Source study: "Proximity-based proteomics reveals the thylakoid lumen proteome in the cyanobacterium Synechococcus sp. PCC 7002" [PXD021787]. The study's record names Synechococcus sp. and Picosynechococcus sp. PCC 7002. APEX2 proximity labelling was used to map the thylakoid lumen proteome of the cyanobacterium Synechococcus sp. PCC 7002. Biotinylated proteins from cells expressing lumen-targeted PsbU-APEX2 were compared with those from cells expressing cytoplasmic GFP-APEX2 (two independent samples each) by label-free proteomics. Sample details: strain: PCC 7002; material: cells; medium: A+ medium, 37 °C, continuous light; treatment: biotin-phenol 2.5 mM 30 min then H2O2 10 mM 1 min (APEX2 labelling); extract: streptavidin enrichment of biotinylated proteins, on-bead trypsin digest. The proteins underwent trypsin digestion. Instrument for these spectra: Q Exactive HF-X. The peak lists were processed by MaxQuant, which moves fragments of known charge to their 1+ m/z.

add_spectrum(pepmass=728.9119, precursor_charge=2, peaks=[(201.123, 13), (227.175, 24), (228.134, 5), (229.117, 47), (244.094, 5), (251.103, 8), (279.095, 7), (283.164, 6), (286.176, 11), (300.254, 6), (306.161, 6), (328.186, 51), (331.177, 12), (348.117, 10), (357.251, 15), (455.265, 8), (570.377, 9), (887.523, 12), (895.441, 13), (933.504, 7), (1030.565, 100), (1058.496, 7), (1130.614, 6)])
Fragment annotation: y_8 933.504, y_9 1030.565, b_2 229.117, b_3 328.186, a_2 201.123
Candidates, best first:
1. DLVVPSFEPAVKR [90%]
PTMs: none | Monoisotopic mass: 1455.8086 Da | Intensity explained: 56% | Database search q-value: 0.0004 | Protein: Phycobiliprotein ApcE (apcE, O68973) | Measured neutral mass: 1455.809 Da | Order not shown by the fragments: D1-L2, S6-R13